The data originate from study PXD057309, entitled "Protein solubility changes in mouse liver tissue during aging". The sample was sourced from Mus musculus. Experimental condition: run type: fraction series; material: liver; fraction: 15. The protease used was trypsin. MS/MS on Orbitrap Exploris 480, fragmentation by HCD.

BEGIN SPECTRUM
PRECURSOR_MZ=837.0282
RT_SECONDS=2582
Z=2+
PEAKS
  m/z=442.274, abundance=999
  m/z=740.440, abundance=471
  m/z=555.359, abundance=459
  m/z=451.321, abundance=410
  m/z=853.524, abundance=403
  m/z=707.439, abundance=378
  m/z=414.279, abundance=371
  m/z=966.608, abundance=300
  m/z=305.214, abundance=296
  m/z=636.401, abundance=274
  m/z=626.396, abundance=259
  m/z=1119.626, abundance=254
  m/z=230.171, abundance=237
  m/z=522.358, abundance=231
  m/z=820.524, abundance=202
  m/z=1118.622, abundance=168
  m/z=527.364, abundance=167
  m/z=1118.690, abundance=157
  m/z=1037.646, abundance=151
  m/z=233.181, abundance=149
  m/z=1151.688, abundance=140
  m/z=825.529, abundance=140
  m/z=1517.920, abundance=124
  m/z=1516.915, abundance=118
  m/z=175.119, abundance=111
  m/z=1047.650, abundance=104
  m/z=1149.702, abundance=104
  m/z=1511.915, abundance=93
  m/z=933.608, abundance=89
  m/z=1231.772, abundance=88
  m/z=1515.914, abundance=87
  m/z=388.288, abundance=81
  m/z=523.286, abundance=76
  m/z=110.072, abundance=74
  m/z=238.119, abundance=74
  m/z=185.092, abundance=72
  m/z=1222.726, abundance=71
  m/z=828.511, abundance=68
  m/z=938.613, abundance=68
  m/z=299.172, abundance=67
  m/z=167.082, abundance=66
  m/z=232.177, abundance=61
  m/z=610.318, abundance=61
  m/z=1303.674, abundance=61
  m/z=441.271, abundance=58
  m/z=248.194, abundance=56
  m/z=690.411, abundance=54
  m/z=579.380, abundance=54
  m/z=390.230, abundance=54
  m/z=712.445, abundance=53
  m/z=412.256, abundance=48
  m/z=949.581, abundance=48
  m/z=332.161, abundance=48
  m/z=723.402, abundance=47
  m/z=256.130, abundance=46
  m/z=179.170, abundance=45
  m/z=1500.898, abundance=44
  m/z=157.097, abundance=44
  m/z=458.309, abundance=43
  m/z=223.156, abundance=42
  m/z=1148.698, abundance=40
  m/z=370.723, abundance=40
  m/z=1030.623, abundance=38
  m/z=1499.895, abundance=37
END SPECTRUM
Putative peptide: (+304.21)-HIANLLANAK(+304.21)
Probability: 99%
Also possible: none
Mods: a TMTpro tag on the N-terminus and a TMTpro tag on K10
Chemical formula: C63[13C]14H131N17[15N]4O19
Calculated mass: 1672.0281 Da
Intensity explained: 71%
Backbone bonds with an ion: 9 of 9
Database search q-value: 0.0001
From protein: NAD-capped RNA hydrolase NUDT12 (Nudt12, Q9DCN1)
Residues: 93-102
Protein's organism: Mus musculus
Measured neutral mass: 1672.042 Da
Stretches of unproven order: none
Matched peaks: {"y1 +K(+304.21)": 451.32, "y2 +A": 522.36, "y3 +N": 636.40, "y4 +A": 707.44, "y5 +L": 820.52, "y6 +L": 933.61, "y7 +N": 1047.65, "y8 +A": 1118.69, "y9 +I": 1231.77, "b1 +(+304.21)-H": 442.27, "b2 +I": 555.36, "b3 +A": 626.40, "b4 +N": 740.44, "b5 +L": 853.52, "b6 +L": 966.61, "b7 +A": 1037.65, "b8 +N": 1151.69, "b9 +A": 1222.73, "y4-NH3": 690.41, "y7-NH3": 1030.62, "b6-NH3": 949.58, "a1": 414.28, "a2": 527.36, "a4": 712.45, "a5": 825.53, "a6": 938.61, "p-NH3²⁺": 828.51, "internal-IAN": 299.17, "internal-IANL": 412.26, "immonium H": 110.07, "intact tag": 305.21}